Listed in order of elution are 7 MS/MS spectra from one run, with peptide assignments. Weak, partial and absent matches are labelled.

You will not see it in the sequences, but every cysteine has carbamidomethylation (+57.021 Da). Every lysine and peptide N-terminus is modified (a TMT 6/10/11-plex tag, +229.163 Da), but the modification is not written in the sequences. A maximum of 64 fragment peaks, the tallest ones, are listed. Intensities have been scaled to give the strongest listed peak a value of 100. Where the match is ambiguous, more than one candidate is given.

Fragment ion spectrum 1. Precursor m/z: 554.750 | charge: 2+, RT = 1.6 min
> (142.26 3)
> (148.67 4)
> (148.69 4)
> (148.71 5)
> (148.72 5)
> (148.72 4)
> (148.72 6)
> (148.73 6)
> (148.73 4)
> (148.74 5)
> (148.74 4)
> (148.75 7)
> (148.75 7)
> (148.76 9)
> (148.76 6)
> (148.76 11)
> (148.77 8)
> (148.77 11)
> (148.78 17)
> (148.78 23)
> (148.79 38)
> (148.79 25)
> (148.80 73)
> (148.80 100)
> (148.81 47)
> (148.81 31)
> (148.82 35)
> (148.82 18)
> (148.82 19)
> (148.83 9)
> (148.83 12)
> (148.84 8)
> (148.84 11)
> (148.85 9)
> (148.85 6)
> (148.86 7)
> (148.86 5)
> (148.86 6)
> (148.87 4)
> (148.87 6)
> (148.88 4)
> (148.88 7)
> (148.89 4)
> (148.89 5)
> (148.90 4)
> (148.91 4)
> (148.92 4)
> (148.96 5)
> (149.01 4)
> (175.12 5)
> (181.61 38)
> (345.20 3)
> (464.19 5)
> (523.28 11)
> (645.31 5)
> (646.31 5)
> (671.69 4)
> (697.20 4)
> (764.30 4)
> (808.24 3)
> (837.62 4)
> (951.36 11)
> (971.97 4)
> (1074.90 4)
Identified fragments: none made
Rank 1: no peptide assigned

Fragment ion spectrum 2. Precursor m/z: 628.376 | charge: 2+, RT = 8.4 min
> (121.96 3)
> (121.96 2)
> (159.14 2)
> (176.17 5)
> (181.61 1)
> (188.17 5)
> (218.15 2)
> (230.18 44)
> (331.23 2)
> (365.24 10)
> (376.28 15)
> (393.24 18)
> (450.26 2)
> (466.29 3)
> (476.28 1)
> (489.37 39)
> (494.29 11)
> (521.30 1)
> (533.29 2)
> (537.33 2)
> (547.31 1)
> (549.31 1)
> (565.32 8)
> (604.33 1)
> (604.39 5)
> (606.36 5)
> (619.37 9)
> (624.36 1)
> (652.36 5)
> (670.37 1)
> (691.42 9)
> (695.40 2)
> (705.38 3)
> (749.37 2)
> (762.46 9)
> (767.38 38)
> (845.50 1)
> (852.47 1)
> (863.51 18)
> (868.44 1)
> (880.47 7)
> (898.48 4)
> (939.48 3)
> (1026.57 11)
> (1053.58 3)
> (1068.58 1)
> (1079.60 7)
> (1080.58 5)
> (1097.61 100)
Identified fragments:
376.28,y1 +K
489.37,y2 +L
604.39,y3 +D
691.42,y4 +S
762.46,y5 +A
863.51,y6 +T
393.24,b1 +Y
494.29,b2 +T
565.32,b3 +A
652.36,b4 +S
767.38,b5 +D
880.47,b6 +L
845.50,y6-H2O
476.28,b2-H2O
547.31,b3-H2O
749.37,b5-H2O
365.24,a1
466.29,a2
537.33,a3
624.36,a4
852.47,a6
619.37,precursor-H2O++
Rank 1: YTASDLK
Confidence: 99%
Runners-up: n/a

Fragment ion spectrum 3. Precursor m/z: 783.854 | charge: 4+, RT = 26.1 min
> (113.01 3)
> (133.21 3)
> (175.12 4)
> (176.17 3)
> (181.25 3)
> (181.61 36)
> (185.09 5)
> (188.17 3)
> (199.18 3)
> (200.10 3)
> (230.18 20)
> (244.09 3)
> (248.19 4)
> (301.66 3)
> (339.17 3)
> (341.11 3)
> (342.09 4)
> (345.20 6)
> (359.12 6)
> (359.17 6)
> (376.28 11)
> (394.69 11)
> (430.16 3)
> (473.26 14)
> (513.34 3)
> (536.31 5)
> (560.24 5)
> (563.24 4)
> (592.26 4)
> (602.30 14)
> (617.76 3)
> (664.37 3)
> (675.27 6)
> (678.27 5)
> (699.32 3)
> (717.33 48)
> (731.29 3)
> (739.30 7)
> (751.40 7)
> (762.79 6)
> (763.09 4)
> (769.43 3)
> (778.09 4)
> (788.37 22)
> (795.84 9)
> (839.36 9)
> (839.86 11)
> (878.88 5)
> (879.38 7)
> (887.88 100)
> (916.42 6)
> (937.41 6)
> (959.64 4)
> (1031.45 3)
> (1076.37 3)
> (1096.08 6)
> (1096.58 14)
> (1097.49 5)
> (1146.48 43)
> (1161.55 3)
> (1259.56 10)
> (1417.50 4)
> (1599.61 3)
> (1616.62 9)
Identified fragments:
376.28,y1 +K
536.31,y2 +C
664.37,y4 +GA
751.40,y5 +S
1097.49,y8 +GCE
617.76,y9++ +D[Cation:Na]
675.27,y10++ +D
739.30,y11++ +Q
795.84,y12++ +I
839.36,y13++ +S
887.88,y14++ +P
937.41,y15++ +V
345.20,b1 +D
473.26,b3 +GA
602.30,b4 +E
717.33,b5 +D
788.37,b6 +A
916.42,b7 +Q
1031.45,b8 +D
1146.48,b9 +D
1259.56,b10 +L
878.88,y14-H2O++
879.38,y14-NH3++
699.32,b5-H2O
185.09,internal-PS
200.10,internal-AQ
244.09,internal-QD
359.12,internal-QDD
430.16,internal-DAQD
678.27,internal-PSIQDD[Cation:Na]
839.86,y13++ 13C
Rank 1: DGAEDAQDDLVPSIQDDGCESGACK plus a sodium ion in place of a proton (+21.982 Da), site not determined
Confidence: 90%
Runners-up: n/a

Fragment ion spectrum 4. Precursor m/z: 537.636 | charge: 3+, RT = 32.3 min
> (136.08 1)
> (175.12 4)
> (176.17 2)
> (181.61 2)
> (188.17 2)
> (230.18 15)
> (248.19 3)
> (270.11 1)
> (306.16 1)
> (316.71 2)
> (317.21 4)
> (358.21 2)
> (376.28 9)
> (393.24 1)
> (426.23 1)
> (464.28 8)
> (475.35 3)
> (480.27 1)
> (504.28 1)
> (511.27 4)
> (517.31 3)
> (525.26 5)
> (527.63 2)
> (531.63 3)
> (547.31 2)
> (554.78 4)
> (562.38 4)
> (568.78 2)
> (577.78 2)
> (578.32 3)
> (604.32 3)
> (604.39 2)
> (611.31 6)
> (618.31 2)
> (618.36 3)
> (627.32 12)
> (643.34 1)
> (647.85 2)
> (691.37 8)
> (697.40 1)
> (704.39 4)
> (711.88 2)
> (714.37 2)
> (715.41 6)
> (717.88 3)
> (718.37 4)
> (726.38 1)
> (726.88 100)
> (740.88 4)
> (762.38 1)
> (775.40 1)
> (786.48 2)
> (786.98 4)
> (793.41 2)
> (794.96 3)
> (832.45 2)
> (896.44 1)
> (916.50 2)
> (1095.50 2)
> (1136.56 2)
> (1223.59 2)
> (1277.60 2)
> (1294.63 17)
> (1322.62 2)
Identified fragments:
376.28,y1 +K
475.35,y2 +V
562.38,y3 +S
647.85,y9++
317.21,b1 +S
480.27,b2 +Y
643.34,b3 +Y
714.37,b4 +A
1136.56,b8
531.63,precursor-H2O+++
136.08,imm Y
Rank 1: SYYALAESVK plus a sodium ion in place of a proton (+21.982 Da), site not determined
Confidence: 40%
Runners-up: other, probability 60%

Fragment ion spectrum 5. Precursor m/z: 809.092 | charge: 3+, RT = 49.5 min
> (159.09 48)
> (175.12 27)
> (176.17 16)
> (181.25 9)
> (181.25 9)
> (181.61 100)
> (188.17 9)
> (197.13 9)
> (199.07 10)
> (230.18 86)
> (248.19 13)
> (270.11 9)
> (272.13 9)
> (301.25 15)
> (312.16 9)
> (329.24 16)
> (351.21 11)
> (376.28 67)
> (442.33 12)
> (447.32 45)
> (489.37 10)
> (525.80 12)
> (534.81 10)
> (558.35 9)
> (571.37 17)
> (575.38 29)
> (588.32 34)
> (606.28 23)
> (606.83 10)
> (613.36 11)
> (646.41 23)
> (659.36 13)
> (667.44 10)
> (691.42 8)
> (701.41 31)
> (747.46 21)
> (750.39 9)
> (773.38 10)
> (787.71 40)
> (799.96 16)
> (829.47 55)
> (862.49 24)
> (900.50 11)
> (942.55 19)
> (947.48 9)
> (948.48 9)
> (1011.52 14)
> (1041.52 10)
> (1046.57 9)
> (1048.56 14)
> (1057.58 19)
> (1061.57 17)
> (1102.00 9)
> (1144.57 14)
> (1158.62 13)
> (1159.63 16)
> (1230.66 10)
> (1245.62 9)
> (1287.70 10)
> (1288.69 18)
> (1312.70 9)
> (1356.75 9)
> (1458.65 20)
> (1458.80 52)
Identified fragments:
376.28,y1 +K
447.32,y2 +A
575.38,y3 +Q
646.41,y4 +A
747.46,y5 +T
862.49,y6 +D
1048.56,y7 +W
588.32,b3 +TEQ
701.41,b4 +L
829.47,b5 +Q
942.55,b6 +L
1057.58,b7 +D
1158.62,b8 +T
558.35,y3-NH3
1312.70,b10-CH4SO
159.09,imm W
1159.63,b8 13C
Rank 1: TEQLQLDTAM[Oxidation]WDTAQAK with an M+1 precursor
Confidence: 99%
Runners-up: n/a

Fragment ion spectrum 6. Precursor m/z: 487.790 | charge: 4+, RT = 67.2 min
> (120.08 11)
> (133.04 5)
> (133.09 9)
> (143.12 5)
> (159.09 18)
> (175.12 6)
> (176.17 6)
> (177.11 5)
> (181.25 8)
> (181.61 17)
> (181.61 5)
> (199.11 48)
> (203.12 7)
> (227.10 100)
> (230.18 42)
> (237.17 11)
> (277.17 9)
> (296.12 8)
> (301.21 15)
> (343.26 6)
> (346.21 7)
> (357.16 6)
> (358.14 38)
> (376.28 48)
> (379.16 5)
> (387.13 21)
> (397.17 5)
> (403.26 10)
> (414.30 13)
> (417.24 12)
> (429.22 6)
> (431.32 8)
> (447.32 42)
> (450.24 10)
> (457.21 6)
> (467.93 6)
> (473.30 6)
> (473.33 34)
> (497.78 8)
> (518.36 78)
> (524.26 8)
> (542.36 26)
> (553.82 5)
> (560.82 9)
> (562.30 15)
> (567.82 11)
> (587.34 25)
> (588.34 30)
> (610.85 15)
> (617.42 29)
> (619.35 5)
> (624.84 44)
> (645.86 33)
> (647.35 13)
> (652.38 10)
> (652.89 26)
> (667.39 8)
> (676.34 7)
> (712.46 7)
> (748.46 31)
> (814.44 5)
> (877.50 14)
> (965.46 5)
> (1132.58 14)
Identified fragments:
376.28,y1 +K
473.33,y2 +P
237.17,y2++
562.30,y8++
647.35,y10++ +GI
301.21,b1 +A
414.30,b2 +L
542.36,b3 +Q
712.46,b5 +LG
Rank 1: ALQLGIEASNINPK plus a sodium ion in place of a proton (+21.982 Da), site not determined
Confidence: 90%
Runners-up: n/a

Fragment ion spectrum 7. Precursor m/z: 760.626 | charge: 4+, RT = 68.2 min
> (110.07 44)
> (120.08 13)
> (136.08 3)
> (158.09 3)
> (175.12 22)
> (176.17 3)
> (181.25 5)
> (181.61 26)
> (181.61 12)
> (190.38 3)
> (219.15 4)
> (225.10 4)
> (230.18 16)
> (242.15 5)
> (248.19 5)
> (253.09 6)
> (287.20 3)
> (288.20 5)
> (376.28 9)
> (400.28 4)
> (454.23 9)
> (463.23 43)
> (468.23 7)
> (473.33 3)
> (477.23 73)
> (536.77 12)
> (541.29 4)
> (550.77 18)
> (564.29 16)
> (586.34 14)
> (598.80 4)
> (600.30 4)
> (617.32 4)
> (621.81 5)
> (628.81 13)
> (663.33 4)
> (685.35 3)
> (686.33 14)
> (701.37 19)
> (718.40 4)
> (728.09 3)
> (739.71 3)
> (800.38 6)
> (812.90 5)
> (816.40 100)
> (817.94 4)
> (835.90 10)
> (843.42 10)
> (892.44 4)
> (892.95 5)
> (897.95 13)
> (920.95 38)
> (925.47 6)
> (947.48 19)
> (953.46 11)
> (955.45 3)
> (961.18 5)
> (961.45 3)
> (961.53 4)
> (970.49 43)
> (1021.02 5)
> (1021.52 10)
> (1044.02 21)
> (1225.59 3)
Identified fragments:
175.12,y1 +R
617.32,y5
843.42,y7 +PE
564.29,y9++ +RQ
621.81,y10++ +D
686.33,y11++ +E
800.38,y13++ +ID
835.90,y14++ +A
892.44,y15++ +L
920.95,y16++ +G
970.49,y17++ +V
1044.02,y18++ +F
400.28,b2 +GL
586.34,b4 +AD
701.37,b5 +D
816.40,b6 +D
953.46,b7 +H
477.23,b7++
550.77,b8++ +F
600.30,b9++ +V
628.81,b10++ +G
685.35,b11++ +L
158.09,y1-NH3
1225.59,y10-NH3
468.23,b7-H2O++
225.10,internal-DH-CO
242.15,internal-GLA
253.09,internal-DH
110.07,imm H
120.08,imm F
892.95,y15++ 13C
Rank 1: GLADDDHFVGLAIDEDRQPELT[Formyl]AER
Confidence: 85%
Runners-up: other, probability 15%

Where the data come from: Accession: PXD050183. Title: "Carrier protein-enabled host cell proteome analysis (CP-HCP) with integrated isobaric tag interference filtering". The sample derives from Escherichia coli. Sample details: strain: DH5-alpha; material: cell lysate digest; medium: LB broth. Digestion: trypsin. Fragmentation was carried out by HCD, with Orbitrap Fusion as the instrument.